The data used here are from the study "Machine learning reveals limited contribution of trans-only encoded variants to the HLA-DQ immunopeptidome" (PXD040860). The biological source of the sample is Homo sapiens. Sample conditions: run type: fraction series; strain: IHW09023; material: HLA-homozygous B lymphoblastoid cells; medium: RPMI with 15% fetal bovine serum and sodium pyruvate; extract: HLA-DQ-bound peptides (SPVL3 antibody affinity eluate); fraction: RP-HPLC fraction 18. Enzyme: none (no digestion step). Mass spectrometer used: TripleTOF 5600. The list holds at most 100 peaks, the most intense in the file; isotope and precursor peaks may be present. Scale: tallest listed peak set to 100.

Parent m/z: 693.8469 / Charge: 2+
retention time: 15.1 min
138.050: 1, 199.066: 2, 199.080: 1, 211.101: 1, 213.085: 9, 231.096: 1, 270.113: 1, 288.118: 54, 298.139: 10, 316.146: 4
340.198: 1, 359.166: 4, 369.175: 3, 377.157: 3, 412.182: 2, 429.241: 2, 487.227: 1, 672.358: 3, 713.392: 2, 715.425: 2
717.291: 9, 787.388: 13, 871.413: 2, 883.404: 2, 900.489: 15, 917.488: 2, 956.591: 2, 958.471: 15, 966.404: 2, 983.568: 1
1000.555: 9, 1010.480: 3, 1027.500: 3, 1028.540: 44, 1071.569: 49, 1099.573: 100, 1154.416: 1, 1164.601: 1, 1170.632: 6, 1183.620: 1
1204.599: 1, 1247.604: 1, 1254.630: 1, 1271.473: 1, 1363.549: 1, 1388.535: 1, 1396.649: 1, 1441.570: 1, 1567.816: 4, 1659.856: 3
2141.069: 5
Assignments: b2-18 at 199.066; int(PD) at 213.085; y3-18 at 270.113; y3 at 288.118; b3-18 at 298.139; b3 at 316.146; y4 at 359.166; int(QAPD) at 412.182; b4 at 429.241; y5 at 487.227; b6 at 672.358; b7 at 787.388; y8 at 871.413; b8 at 900.489; y9 at 958.471; a9 at 1000.555; b9 at 1028.540; y10 at 1071.569; b10 at 1099.573; y11 at 1170.632; y12-17 at 1254.630
Putative peptide: DTVISRDIQAPDG
Probability: 99%
Mods: none; Molecular formula: C57H95N17O23; Error: +0.4 ppm; Intensity explained: 85%; Bond coverage: 9 of 12; Organism: Homo sapiens; Measured neutral mass: 1385.679 Da; Residues whose order the peaks leave open: D1-T2, P11-G13